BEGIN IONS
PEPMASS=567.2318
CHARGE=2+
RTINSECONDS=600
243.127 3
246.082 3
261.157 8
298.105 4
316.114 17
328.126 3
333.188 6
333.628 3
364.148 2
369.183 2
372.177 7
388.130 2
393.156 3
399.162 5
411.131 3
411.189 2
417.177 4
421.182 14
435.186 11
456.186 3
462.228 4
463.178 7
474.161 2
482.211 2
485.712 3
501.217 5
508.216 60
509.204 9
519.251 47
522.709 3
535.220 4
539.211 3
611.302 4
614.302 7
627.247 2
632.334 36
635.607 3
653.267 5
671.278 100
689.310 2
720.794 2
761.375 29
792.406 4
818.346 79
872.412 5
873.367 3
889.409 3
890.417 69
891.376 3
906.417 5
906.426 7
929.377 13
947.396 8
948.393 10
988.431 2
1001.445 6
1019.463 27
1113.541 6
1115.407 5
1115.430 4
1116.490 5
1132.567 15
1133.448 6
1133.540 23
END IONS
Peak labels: 261.157: y3, 298.105: b3-H2O, 316.114: b3, 411.131: int YSC[Carbamidomethyl], 421.182: y4, 435.186: a4, 463.178: b4, 508.216: y5, 522.709: y9-H2O 2+, 653.267: y6-H2O, 671.278: y6, 818.346: y7, 929.377: y8-H2O, 947.396: y8, 1133.448: prec
Proposed peptide: ADEFYSC[Carbamidomethyl]GGK
Confidence in the match: 0.99
Also possible: -
Modified residues: carbamidomethylation on C7
Calculated monoisotopic mass: 1132.4495 Da
Mass error: -0.4 ppm
Matched intensity: 45%
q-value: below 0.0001
From protein: Beta-phosphoglucomutase family hydrolase (Amuc_1649, B2UM24)
Location: 50-59
Measured neutral mass: 1132.449 Da
Likely also present: IEEELGESAR [z=2] - 333.188: y3, 372.177: b3, 462.228: y4, 501.217: b4, 519.251: y5, 614.302: b5, 632.334: y6, 761.375: y7, 890.417: y8, 1019.463: y9

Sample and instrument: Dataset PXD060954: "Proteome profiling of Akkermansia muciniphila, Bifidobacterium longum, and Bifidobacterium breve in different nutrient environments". The sample was sourced from Akkermansia muciniphila ATCC BAA-835. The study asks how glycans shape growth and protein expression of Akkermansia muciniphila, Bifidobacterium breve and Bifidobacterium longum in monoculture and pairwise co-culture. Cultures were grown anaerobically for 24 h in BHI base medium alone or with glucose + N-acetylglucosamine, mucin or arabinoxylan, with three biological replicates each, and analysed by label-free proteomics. Experimental condition: strain: ATCC BAA-835; treatment: monoculture; medium: BHI base medium; material: cell pellet; time: 24 h. The sample was digested using trypsin. The instrument was timsTOF Pro.